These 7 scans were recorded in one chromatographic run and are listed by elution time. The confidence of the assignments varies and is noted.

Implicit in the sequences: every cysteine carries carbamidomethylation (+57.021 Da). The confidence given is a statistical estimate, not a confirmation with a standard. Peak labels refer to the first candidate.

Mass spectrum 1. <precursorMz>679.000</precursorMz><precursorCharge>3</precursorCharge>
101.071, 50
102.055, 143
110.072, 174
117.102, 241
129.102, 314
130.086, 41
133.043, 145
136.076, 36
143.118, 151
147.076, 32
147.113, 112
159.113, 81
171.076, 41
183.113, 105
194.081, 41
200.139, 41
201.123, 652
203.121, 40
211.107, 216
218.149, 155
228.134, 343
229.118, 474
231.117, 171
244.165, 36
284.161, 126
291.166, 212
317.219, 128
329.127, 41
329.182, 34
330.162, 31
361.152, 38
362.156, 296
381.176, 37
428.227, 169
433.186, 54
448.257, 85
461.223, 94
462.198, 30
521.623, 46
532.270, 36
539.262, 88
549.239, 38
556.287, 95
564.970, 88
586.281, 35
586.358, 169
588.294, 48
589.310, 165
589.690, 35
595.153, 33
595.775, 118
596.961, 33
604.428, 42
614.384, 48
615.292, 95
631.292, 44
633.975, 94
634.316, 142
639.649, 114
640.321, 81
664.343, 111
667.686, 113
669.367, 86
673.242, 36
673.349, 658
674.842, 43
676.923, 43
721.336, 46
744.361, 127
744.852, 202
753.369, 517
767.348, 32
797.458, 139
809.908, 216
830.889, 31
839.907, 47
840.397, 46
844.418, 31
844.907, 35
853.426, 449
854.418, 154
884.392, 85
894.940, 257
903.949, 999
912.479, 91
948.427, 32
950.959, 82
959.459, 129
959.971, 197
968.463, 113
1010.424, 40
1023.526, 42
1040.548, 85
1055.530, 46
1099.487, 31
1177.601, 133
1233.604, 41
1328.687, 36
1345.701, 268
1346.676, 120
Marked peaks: 101.071 Q immonium; 110.072 H immonium; 129.102 y(1)-18; 130.086 y(1)-17; 133.043 C(cam) immonium; 147.113 y(1); 183.113 int(SL-18); 200.139 a(2); 201.123 int(SL); 211.107 b(2)-17; 228.134 b(2); 291.166 y(3); 329.127 int(CPA); 329.182 b(3); 361.152 int(SLC); 428.227 y(4); 462.198 int(TSLC); 539.262 y(5)-17; 549.239 int(PAHQD); 556.287 y(5); 589.310 y(10)^2; 664.343 y(12)-18^2; 669.367 y(6); 673.349 y(12)^2; 744.361 y(13)-18^2; 744.852 y(13)-17^2; 753.369 y(13)^2; 797.458 y(7); 809.908 y(14)^2; 840.397 b(8)-17; 844.418 y(15)-18^2; 844.907 y(15)-17^2; 853.426 y(15)^2; 894.940 y(16)-18^2; 903.949 y(16)^2; 912.479 y(8); 959.459 y(17)-17^2; 1023.526 y(9)-17; 1040.548 y(9); 1177.601 y(10); 1328.687 y(12)-17; 1345.701 y(12)
Suggested sequence: VQTSLCPAHQDKLQHGSK as its M+1 isotope
Confidence: 0.55
Runners-up: VQ(+0.98)TSLCPAHQDKLQHGSK, probability 0.35

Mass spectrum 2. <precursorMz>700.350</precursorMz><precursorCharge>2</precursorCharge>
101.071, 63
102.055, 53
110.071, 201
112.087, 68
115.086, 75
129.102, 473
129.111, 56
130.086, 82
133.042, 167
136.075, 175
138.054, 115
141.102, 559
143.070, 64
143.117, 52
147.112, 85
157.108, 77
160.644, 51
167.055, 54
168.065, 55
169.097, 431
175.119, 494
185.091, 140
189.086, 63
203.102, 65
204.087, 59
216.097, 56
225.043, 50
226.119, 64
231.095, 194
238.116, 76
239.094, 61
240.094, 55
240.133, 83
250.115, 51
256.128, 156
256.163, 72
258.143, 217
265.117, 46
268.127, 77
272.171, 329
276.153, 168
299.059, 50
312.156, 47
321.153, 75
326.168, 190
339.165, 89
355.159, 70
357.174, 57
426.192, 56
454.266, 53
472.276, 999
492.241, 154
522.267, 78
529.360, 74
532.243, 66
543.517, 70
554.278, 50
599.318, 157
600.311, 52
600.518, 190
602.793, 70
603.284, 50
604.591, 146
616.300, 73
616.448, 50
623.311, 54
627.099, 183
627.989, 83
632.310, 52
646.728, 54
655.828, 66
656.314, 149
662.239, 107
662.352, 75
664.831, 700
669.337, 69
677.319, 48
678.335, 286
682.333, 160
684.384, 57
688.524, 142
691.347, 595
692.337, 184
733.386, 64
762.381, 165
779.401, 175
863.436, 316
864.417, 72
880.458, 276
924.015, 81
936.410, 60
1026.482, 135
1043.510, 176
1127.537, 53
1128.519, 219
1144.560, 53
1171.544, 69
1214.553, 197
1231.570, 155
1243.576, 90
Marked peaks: 112.087 R-17 immonium; 136.075 Y immonium; 141.102 a(2); 157.108 y(1)-18; 169.097 b(2); 175.119 y(1); 185.091 int(PS); 189.086 int(ST); 238.116 b(3)-18; 256.128 b(3); 265.117 int(TY); 272.171 y(2); 339.165 b(4)-18; 357.174 b(4); 522.267 y(8)^2; 599.318 y(5)-17; 603.284 b(6)-18; 616.300 y(10)^2; 655.828 y(11)-18^2; 656.314 y(11)-17^2; 664.831 y(11)^2; 691.347 p-18^2; 762.381 y(6)-17; 779.401 y(6); 863.436 y(7)-17; 880.458 y(7); 1026.482 y(8)-17; 1043.510 y(8); 1127.537 y(9)-17; 1128.519 b(10); 1144.560 y(9); 1214.553 y(10)-17
Suggested sequence: APSTYTYTSRPR
Confidence: 0.99

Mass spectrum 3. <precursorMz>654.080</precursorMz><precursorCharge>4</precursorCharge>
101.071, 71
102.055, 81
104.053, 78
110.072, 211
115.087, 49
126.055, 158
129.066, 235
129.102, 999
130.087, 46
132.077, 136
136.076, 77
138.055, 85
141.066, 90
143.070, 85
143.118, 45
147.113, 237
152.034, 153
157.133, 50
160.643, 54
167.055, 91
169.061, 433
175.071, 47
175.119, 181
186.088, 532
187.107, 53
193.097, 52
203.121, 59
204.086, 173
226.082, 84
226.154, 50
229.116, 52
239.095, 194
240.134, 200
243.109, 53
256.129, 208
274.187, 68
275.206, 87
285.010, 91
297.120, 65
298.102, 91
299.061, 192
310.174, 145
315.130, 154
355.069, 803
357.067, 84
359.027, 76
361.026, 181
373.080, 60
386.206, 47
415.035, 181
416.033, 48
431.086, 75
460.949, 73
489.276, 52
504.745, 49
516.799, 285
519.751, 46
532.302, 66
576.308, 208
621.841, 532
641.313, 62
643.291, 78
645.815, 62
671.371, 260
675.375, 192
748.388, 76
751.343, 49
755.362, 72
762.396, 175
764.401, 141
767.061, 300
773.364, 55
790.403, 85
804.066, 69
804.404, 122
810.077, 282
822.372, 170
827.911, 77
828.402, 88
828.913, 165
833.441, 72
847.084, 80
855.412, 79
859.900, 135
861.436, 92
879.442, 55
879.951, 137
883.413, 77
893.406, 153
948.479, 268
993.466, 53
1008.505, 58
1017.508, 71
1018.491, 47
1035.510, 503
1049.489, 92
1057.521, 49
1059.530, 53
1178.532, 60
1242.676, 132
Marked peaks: 101.071 Q immonium; 102.055 E immonium; 129.102 y(1)-18; 130.087 y(1)-17; 147.113 y(1); 169.061 b(2)-17; 186.088 b(2); 275.206 y(2); 297.120 b(3)-18; 298.102 b(3)-17; 315.130 b(3); 532.302 y(4); 621.841 y(10)^2; 671.371 y(11)^2; 764.401 y(13)^2; 767.061 y(20)^3; 810.077 y(21)^3; 828.913 y(14)^2; 879.442 y(15)^2; 1017.508 y(8); 1242.676 y(10)
Suggested sequence: GQEGQVEKTEADVPKEQEVQEKK
Confidence: 0.99

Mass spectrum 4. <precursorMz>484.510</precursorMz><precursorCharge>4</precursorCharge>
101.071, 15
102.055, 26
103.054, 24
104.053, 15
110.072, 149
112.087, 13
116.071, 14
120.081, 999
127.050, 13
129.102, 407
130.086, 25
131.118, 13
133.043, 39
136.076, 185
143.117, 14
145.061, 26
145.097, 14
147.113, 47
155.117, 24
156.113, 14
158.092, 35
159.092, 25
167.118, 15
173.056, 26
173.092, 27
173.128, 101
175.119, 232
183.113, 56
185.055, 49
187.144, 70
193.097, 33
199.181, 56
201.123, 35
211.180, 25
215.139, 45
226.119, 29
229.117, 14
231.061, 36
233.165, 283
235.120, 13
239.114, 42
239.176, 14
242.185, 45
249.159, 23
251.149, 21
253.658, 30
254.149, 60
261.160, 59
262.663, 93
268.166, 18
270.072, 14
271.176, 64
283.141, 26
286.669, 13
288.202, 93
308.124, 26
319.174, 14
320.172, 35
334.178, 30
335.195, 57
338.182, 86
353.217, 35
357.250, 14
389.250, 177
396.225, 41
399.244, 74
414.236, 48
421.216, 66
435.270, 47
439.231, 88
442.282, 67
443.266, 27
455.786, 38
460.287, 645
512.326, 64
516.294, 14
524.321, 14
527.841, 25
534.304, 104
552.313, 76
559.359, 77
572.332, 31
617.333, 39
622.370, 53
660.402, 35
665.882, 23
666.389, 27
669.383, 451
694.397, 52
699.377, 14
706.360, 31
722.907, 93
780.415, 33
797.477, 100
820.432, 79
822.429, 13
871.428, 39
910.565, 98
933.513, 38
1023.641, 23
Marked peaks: 110.072 H immonium; 112.087 R-17 immonium; 120.081 F immonium; 127.050 int(GS-18); 136.076 Y immonium; 145.061 int(GS); 158.092 y(1)-17; 173.056 int(N(+0.98)G); 175.119 y(1); 201.123 int(LD-28); 229.117 int(LD); 231.061 int(DN(+0.98)); 233.165 a(2); 235.120 int(PH); 242.185 int(LK); 261.160 b(2); 271.176 y(2)-17; 286.669 y(4)^2; 288.202 y(2); 308.124 int(SGY); 334.178 int(GYI); 335.195 y(5)^2; 399.244 y(6)^2; 435.270 y(3); 455.786 y(7)^2; 512.326 y(8)^2; 572.332 y(4); 622.370 y(10)^2; 665.882 y(11)^2; 666.389 y(11)^2+i; 669.383 y(5); 694.397 y(12)^2; 722.907 y(13)^2; 780.415 y(14)^2; 797.477 y(6); 910.565 y(7); 1023.641 y(8)
Suggested sequence: FLDN(+0.98)GGSGYILKPHFLR
Confidence: 0.98

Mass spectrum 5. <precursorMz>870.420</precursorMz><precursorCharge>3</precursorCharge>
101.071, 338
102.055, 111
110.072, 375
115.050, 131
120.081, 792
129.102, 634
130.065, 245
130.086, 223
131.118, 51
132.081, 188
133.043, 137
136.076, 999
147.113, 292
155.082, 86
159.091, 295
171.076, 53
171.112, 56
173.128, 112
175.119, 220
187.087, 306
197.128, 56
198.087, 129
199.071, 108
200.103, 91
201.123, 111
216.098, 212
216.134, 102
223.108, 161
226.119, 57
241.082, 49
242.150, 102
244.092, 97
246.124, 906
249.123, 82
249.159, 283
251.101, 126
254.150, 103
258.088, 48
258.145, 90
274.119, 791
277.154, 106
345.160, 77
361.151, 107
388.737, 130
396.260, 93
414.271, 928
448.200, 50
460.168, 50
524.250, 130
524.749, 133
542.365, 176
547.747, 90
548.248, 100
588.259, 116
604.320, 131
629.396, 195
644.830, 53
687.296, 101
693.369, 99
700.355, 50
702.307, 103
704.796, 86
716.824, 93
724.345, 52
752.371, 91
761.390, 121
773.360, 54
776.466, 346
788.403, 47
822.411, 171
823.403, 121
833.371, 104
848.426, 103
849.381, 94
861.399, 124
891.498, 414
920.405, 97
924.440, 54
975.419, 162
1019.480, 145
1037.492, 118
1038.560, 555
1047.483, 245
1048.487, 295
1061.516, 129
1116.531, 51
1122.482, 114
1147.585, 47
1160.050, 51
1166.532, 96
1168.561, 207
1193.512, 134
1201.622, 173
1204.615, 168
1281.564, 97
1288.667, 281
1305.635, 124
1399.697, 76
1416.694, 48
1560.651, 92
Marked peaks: 101.071 Q immonium; 102.055 E immonium; 120.081 F immonium; 129.102 y(1)-18; 130.086 y(1)-17; 136.076 Y immonium; 147.113 y(1); 155.082 int(PG); 159.091 W immonium; 171.112 int(GI); 198.087 int(SQ-18); 200.103 int(AQ); 216.098 int(SQ); 216.134 int(SK); 223.108 int(SY-28); 246.124 a(2); 251.101 int(SY); 274.119 b(2); 361.151 b(3); 388.737 y(7)^2; 396.260 y(4)-18; 414.271 y(4); 460.168 int(SQED); 542.365 y(5); 588.259 b(10)-18^2; 629.396 y(6); 644.830 y(11)^2; 776.466 y(7); 891.498 y(8); 975.419 b(8); 1038.560 y(9); 1116.531 y(19)-17^2; 1122.482 b(9); 1160.050 y(20)-17^2; 1168.561 y(20)^2; 1193.512 b(10); 1201.622 y(10); 1288.667 y(11); 1399.697 y(12)-17
Suggested sequence: SWSQEDKNFAQSYFDFSKPGIK
Confidence: 0.90

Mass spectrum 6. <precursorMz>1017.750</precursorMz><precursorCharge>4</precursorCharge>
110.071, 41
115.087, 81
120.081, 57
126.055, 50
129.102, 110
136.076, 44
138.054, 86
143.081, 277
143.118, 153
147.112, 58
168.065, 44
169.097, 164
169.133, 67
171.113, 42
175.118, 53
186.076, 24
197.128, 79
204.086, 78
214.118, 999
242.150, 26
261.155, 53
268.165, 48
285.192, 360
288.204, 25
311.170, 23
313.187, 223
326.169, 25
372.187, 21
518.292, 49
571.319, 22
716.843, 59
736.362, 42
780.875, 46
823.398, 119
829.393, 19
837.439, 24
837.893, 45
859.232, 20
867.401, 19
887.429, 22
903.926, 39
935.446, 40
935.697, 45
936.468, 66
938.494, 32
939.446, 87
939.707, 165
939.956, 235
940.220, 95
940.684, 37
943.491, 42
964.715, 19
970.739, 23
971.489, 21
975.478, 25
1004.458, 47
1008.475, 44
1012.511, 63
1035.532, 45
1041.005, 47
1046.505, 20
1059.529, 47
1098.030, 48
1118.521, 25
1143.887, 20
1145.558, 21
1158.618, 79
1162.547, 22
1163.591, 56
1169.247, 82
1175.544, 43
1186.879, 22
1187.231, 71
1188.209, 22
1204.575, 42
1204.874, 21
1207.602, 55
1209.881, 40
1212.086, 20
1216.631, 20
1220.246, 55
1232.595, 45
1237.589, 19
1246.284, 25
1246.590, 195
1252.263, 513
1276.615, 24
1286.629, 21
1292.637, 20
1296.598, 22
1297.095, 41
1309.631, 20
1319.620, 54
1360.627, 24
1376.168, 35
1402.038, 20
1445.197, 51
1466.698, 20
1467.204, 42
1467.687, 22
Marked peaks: 110.071 H immonium; 115.087 a(2); 120.081 F immonium; 129.102 y(1)-18; 143.081 b(2); 147.112 y(1); 214.118 b(3); 242.150 int(AAV); 261.155 y(2); 268.165 int(AVP); 285.192 a(4); 313.187 b(4); 326.169 int(PVE); 372.187 y(3)-18; 518.292 y(4); 736.362 y(6); 823.398 y(7); 936.468 y(8); 975.478 y(17)^2; 1035.532 y(9); 1041.005 y(18)^2; 1098.030 y(19)^2; 1162.547 y(20)^2; 1163.591 y(10); 1187.231 y(30)^3; 1212.086 y(21)^2; 1220.246 y(31)^3; 1276.615 y(22)^2; 1292.637 y(11); 1445.197 y(25)^2
Suggested sequence: AAAVPVEFQEHHLSEVQ(+0.98)NMASEEKLEQVLSSMKENK
Confidence: 0.50
Runners-up: AAAVPVEFQEHHLSEVQNMASEEKLEQVLSSMKENK as its M+1 isotope, probability 0.25; AAAVPVEFQEHHLSEVQN(+0.98)MASEEKLEQVLSSMKENK, probability 0.15; AAAVPVEFQ(+0.98)EHHLSEVQNMASEEKLEQVLSSMKENK, probability 0.10

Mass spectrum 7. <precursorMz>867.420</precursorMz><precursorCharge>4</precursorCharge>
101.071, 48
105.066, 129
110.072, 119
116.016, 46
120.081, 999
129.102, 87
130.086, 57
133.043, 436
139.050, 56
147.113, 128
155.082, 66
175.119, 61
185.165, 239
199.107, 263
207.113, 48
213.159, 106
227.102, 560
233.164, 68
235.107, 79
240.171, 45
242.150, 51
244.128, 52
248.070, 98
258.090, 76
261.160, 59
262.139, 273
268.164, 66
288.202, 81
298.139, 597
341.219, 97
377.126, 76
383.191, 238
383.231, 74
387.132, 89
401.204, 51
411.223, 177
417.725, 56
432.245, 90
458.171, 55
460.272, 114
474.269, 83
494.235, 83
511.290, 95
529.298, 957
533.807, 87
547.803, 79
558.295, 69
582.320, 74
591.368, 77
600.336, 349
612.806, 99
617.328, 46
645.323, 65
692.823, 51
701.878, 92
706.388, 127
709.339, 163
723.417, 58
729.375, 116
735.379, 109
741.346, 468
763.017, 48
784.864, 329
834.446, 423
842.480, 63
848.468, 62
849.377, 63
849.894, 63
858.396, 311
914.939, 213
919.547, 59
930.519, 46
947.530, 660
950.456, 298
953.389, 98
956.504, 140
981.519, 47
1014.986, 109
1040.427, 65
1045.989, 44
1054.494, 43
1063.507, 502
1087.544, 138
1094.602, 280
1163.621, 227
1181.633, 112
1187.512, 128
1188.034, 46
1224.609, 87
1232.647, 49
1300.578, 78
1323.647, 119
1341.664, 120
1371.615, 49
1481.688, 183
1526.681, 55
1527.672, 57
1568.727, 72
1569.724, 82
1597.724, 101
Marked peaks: 101.071 Q immonium; 110.072 H immonium; 120.081 F immonium; 129.102 y(1)-18; 130.086 y(1)-17; 133.043 C(cam) immonium; 147.113 y(1); 155.082 int(PG); 185.165 a(2); 199.107 int(PE-28); 207.113 int(FS-28); 213.159 b(2); 227.102 int(PE); 233.164 int(LF-28); 235.107 int(FS); 242.150 int(IQ); 244.128 y(2)-18; 248.070 int(SC); 258.090 int(CP); 261.160 int(LF); 262.139 y(2); 268.164 int(PGI); 298.139 int(PEA); 341.219 b(3); 383.191 int(PGID); 387.132 int(CPE); 411.223 int(PEAL); 417.725 b(7)^2; 432.245 y(4); 458.171 int(CPEA); 474.269 b(8)^2; 494.235 int(QLHD); 511.290 y(5)-18; 529.298 y(5); 547.803 b(9)^2; 558.295 int(PEALF); 582.320 y(6)-18; 600.336 y(6); 612.806 y(11)^2; 645.323 int(PEALFS); 692.823 y(12)^2; 706.388 b(6); 709.339 y(19)^3; 729.375 y(7); 741.346 y(13)^2; 784.864 y(14)^2; 834.446 b(7); 858.396 y(15)^2; 914.939 y(16)^2; 947.530 b(8); 950.456 y(17)^2; 956.504 y(9); 1014.986 y(18)^2; 1054.494 y(19)-18^2; 1063.507 y(19)^2; 1087.544 y(10); 1094.602 b(9); 1163.621 b(10)-18; 1181.633 b(10); 1224.609 y(11); 1323.647 b(11)-18; 1341.664 b(11); 1481.688 y(13); 1568.727 y(14); 1569.724 y(14)+i
Suggested sequence: VIQLHDQLFSCPEALFSPCHMNLEAPGIDK
Confidence: 0.99

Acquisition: Source organism: Homo sapiens. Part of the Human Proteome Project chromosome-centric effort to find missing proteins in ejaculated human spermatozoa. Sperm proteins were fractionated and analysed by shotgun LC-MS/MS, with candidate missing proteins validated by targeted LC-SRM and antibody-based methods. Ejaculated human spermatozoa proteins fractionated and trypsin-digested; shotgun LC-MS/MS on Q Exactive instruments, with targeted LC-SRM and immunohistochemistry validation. Sample details: material: ejaculated spermatozoa. Protease for the digest: trypsin. Fragmentation mode: HCD.